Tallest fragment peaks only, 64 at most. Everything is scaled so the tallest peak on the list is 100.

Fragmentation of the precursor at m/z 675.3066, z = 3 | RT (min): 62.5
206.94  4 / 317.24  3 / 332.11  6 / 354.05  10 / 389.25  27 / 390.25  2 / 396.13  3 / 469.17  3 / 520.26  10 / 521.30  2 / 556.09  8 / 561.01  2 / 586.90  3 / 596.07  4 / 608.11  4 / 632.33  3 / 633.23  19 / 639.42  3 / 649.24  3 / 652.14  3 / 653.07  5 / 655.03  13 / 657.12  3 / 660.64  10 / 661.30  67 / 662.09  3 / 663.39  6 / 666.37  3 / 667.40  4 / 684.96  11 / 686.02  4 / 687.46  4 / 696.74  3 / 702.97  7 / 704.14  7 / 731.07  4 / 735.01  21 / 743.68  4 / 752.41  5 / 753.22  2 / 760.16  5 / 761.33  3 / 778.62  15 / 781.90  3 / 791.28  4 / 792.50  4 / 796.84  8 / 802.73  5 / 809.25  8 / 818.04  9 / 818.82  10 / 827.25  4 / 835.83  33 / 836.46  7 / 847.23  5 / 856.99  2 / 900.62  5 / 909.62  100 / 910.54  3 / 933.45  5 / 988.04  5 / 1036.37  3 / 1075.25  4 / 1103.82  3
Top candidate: (carb)-YFDSFGDLSSASAIMGNAK
Estimated confidence: likely, 80%
Observed mass: 2022.898 Da
Fragment assignments:
206.94  b1
332.11  y3
354.05  b2
389.25  y4
390.25  y4 isotope
469.17  b3
520.26  y5
521.30  y5 isotope
556.09  b4
633.23  y6
660.64  b12++
661.30  y14++
735.01  y15++
760.16  b6
778.62  y16++
791.28  y8
809.25  b15-H2O++
818.82  b15++
835.83  y17++
909.62  y18++
1036.37  y11
1075.25  b9

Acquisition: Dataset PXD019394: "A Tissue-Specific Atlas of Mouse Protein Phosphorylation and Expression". This sample is of Mus musculus origin. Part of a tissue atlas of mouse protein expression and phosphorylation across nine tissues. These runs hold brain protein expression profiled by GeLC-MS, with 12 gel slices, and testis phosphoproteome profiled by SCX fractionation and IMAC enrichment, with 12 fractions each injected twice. Sample details: run type: fraction series; material: testis; extract: phosphopeptides, SCX-IMAC enrichment; fraction: 2. Digestion enzyme: trypsin. Spectra from LTQ Orbitrap, fragmentation method CID. Fragment m/z values are accurate only to about 0.5.